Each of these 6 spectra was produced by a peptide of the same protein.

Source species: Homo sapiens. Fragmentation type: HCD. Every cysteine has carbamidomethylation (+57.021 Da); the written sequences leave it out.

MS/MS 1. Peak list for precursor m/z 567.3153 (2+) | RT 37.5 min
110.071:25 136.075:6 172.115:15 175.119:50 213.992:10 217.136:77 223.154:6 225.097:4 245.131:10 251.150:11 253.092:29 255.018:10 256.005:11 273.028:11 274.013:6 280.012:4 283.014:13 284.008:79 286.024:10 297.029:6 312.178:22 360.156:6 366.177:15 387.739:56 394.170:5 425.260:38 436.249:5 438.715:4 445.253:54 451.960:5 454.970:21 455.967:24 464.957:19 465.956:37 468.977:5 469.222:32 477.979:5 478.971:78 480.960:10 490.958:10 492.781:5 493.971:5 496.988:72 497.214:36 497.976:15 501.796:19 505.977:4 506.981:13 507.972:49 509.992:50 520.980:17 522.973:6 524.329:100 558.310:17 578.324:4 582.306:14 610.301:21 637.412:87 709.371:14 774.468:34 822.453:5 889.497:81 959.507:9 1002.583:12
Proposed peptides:
* MIDHIVLHR [secure]
Explained peaks:
imm. H 110.071
y1 175.119
a2 217.136
int(HI-CO) 223.154
int(DH-CO) 225.097
b2 245.131
int(HI) 251.150
int(DH) 253.092
y2 312.178
b3 360.156
int(IDH) 366.177
y6++ 387.739
y3 425.260
y7-H2O++ 436.249
y7++ 445.253
a4 469.222
b4 497.214
y8++ 501.796
y4 524.329
parent-H2O++ 558.310
a5 582.306
b5 610.301
y5 637.412
b6 709.371
y6 774.468
b7 822.453
y7 889.497
b8 959.507
y8 1002.583

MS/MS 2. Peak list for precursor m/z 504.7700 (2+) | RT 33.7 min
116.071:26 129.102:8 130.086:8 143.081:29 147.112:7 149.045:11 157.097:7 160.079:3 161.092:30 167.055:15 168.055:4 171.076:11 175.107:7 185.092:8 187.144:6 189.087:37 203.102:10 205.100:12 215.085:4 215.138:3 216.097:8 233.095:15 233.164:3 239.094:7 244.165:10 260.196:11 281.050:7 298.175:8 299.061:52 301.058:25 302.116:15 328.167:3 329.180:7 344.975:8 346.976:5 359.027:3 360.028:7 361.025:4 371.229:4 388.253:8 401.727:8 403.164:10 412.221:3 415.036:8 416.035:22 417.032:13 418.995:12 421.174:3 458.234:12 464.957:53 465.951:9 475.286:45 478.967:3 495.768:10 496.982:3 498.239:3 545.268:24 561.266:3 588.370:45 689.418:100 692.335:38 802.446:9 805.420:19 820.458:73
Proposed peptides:
* STMTISQLK [secure]
Explained peaks:
y1-H2O 129.102
y1-NH3 130.086
y1 147.112
a2 161.092
b2-H2O 171.076
int(TI-CO) 187.144
b2 189.087
int(TM-CO) 205.100
int(TM-H2O) 215.085
int(TI) 215.138
int(SQ) 216.097
int(TM) 233.095
y2 260.196
b3-H2O 302.116
int(ISQ) 329.180
y3-NH3 371.229
y3 388.253
y7-H2O++ 401.727
b4-H2O 403.164
b4 421.174
y4 475.286
parent-H2O++ 495.768
y5 588.370
y6 689.418
y7-H2O 802.446
y7 820.458

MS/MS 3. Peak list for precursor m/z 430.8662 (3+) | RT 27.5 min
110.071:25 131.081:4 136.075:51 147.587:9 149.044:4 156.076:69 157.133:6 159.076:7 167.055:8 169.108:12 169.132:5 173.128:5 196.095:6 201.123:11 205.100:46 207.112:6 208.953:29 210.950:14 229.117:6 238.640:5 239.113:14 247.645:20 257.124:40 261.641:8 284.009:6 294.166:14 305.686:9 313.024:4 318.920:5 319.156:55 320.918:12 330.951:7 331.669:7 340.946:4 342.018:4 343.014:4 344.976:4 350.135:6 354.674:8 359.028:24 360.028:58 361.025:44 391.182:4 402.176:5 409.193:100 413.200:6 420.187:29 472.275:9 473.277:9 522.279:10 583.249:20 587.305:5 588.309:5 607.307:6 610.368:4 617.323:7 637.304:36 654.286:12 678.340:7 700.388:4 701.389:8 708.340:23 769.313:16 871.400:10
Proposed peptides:
* RHDIDAYYTH [secure]
Explained peaks:
imm. H 110.071
imm. Y 136.075
b2++ 147.587
y1 156.076
b3-H2O++ 196.095
int(DI-CO) 201.123
b3++ 205.100
int(DI) 229.117
y2-H2O 239.113
y2 257.124
b4++ 261.641
b2 294.166
b5++ 319.156
int(DAY) 350.135
b6++ 354.674
b3-H2O 391.182
y3-H2O 402.176
b3 409.193
y3 420.187
b4 522.279
y4 583.249
b5 637.304
y5 654.286
b6 708.340
y6 769.313
b7 871.400

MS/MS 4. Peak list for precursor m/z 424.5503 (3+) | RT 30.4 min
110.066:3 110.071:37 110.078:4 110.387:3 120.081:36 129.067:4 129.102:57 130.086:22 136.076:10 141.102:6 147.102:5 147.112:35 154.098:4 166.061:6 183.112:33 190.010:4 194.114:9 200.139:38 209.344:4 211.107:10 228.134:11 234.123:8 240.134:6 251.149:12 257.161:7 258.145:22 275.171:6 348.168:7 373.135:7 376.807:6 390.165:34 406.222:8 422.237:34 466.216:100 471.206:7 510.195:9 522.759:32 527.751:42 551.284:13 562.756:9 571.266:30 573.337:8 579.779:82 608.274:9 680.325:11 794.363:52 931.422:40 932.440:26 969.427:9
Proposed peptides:
* LNIHNEEFQK [secure]
Explained peaks:
imm. H 110.071
imm. F 120.081
y1-H2O 129.102
y1-NH3 130.086
y1 147.112
a2 200.139
b2-NH3 211.107
b2 228.134
int(IH) 251.149
y2-H2O 257.161
y2-NH3 258.145
y2 275.171
int(NEE) 373.135
y3 422.237
y7++ 466.216
int(HNEE) 510.195
y8++ 522.759
y4 551.284
y9-NH3++ 571.266
y9++ 579.779
y5 680.325
y6 794.363
y7 931.422

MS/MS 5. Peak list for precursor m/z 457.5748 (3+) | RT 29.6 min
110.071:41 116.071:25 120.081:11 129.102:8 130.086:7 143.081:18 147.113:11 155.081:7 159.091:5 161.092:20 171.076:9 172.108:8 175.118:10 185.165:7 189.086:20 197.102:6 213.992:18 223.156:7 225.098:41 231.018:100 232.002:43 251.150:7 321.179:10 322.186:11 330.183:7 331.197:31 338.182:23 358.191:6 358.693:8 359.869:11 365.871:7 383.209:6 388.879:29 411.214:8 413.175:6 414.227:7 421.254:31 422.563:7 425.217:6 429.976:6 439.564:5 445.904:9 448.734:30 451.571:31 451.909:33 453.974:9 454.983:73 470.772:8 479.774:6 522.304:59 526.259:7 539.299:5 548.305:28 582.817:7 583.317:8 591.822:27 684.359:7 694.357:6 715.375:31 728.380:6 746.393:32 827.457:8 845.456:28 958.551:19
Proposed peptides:
* STSHLVSHTVFR [secure]
Explained peaks:
imm. H 110.071
imm. F 120.081
a2 161.092
b2-H2O 171.076
y1 175.118
b2 189.086
int(SH-CO) 197.102
int(HL-CO) 223.156
int(SH) 225.098
int(HL) 251.150
y5-H2O++ 321.179
y2 322.186
y5++ 330.183
int(SHL) 338.182
y9+++ 365.871
b4 413.175
y7-H2O++ 414.227
y3 421.254
b8++ 425.217
parent-H2O+++ 451.571
parent-H2O+++ isotope 451.909
y8-H2O++ 470.772
y8++ 479.774
y4 522.304
b5 526.259
y9-H2O++ 539.299
y9++ 548.305
y10-H2O++ 582.817
y10-H2O++ isotope 583.317
y10++ 591.822
b7-H2O 694.357
y6-H2O 728.380
y6 746.393
y7-H2O 827.457
y7 845.456
y8 958.551

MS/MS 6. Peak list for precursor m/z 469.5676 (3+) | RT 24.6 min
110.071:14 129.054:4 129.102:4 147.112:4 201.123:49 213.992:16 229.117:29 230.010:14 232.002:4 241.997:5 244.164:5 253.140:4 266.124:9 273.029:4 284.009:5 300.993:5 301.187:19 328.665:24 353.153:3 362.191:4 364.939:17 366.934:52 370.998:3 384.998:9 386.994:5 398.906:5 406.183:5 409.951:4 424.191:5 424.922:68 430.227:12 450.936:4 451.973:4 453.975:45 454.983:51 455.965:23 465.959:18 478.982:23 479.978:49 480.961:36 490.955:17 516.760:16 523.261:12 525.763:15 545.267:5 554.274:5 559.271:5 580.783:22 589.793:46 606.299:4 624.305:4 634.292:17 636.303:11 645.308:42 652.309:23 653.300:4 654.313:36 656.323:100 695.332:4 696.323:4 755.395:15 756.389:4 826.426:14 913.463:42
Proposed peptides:
* VEAGHSAVPEEGPK [secure]
Explained peaks:
imm. H 110.071
y1-H2O 129.102
y1 147.112
a2 201.123
b2 229.117
y2 244.164
int(AGH) 266.124
y3 301.187
y6++ 328.665
int(AGHS) 353.153
y4 430.227
y10-H2O++ 516.760
y10++ 525.763
y11-H2O++ 545.267
y11++ 554.274
y5 559.271
y12-H2O++ 580.783
y12++ 589.793
a7 624.305
b7-H2O 634.292
y13-H2O++ 645.308
b7 652.309
y13++ 654.313
y6 656.323
y7 755.395
y8 826.426
y9 913.463

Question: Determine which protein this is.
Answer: Zinc finger protein 462 (ZNF462, Q96JM2).